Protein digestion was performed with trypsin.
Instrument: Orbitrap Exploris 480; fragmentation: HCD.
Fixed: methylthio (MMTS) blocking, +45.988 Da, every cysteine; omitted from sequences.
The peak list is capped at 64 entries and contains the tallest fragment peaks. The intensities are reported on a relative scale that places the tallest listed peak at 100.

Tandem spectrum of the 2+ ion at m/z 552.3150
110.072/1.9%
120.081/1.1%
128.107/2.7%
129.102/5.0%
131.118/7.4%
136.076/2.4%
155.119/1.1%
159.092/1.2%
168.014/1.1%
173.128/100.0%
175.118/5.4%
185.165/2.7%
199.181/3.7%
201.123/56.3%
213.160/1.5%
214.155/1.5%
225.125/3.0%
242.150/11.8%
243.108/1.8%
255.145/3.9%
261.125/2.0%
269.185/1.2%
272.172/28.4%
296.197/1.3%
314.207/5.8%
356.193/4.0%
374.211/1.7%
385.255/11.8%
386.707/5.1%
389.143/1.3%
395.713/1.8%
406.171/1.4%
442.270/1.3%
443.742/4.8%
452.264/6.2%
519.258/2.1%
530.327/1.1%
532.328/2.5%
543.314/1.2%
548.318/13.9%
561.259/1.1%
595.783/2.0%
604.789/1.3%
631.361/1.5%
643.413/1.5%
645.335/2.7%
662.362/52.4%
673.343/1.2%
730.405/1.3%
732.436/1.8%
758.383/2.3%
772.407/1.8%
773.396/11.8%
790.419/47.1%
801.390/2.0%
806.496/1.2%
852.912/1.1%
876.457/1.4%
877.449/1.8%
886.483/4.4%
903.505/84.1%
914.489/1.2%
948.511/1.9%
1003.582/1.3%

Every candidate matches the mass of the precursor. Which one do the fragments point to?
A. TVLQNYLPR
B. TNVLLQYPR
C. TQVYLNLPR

Choose A, TVLQNYLPR. Totals of matched b and y ions: 11 for A, 2 for B and 3 for C.

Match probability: 0.99
Peak assignments:
136.076  Imm-Y
173.128  a2
175.118  y1
185.165  internal-VL-CO
201.123  b2
213.160  internal-VL
214.155  internal-LQ-CO
242.150  internal-LQ
243.108  internal-QN
255.145  y2-NH3
272.172  y2
296.197  b3-H2O
314.207  b3
356.193  internal-LQN
385.255  y3
395.713  y6^2
406.171  internal-QNY
442.270  b4
443.742  y7-NH3^2
519.258  internal-LQNY
543.314  p-H2O^2
548.318  y4
645.335  y5-NH3
662.362  y5
773.396  y6-NH3
790.419  y6
886.483  y7-NH3
903.505  y7